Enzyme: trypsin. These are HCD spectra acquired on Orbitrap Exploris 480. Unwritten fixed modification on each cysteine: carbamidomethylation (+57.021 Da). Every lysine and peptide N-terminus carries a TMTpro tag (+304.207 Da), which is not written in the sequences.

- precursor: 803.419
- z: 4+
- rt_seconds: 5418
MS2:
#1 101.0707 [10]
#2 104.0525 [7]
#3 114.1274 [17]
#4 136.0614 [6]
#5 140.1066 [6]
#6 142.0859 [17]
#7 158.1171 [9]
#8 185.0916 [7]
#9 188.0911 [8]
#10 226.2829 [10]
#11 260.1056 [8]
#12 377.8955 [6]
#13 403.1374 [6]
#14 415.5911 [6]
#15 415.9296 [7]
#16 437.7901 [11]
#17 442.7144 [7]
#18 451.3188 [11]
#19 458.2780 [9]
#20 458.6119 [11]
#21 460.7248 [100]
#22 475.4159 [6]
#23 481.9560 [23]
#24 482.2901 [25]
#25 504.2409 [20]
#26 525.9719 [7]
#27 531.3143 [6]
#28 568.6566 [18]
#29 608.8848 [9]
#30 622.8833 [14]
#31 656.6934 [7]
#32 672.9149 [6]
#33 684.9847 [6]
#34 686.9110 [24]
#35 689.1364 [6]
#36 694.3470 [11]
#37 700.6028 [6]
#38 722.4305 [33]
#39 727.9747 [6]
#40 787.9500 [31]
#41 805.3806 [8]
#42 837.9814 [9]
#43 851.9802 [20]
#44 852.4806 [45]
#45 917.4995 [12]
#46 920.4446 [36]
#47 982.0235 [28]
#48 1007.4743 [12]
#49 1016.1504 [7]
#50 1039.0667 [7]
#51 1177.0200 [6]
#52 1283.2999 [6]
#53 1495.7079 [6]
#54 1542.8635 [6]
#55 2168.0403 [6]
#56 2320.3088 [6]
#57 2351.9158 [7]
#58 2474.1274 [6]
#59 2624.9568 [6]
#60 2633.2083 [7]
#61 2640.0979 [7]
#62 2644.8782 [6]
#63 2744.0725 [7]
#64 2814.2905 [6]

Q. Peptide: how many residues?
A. Peptide length = 18 residues.

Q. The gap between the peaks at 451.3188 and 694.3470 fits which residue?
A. Measured gap 243.0282 versus residue mass 243.0297: a match to tyrosine (Y) with phosphorylation.

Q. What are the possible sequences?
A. {"KHQELQAMQMELQSPEY[Phospho]K": 0.99}

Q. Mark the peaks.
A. imm(Q) = 101.0707, imm(M) = 104.0525, int. SP = 185.0916, int. MQ = 260.1056, b4+++ = 377.8955, b5+++ = 415.5911, b5+++ 13C = 415.9296, b2++ = 437.7901, y1+ = 451.3188, b6+++ = 458.2780, b6+++ 13C = 458.6119, y4++ = 460.7248, b7+++ = 481.9560, b7+++ 13C = 482.2901, y5++ = 504.2409, b5++ = 622.8833, b6++ = 686.9110, y2+ = 694.3470, b7++ = 722.4305, b8++ = 787.9500, y3-H2O+ = 805.3806, b9++ = 851.9802, b10++ = 917.4995, y4+ = 920.4446, b11++ = 982.0235, y5+ = 1007.4743, y17+ = 2474.1274

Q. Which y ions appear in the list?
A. y1, y2, y4, y5 and y17.